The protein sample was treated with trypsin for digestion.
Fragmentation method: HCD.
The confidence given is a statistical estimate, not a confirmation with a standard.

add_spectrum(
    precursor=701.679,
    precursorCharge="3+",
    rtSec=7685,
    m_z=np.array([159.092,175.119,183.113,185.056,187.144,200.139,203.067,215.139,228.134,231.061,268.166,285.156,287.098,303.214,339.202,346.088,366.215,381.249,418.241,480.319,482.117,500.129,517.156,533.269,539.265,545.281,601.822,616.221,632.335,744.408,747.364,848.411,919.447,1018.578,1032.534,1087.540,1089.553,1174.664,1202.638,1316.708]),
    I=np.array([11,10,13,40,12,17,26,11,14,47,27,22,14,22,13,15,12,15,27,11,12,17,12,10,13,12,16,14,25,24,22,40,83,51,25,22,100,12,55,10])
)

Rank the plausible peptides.
DDDGNVATILGIATDVDDRK, firm, 99%

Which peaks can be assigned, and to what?
187.144 internal-TI-CO
203.067 a(2)
215.139 internal-TI
231.061 b(2)
287.098 internal-DGN
303.214 y(2)
346.088 b(3)
418.241 y(3)
500.129 b(5)-NH3
517.156 b(5)
533.269 y(4)
545.281 y(10)^2+
601.822 y(11)^2+
616.221 b(6)
632.335 y(5)
744.408 y(14)^2+
747.364 y(6)
848.411 y(7)
919.447 y(8)
1032.534 y(9)
1089.553 y(10)
1202.638 y(11)
Apparently also in the isolation window: QVGVPALVVFMNK [z=2] - b(2) 228.134, b(3) 285.156, y(4) 539.265, y(9) 1018.578, y(11) 1174.664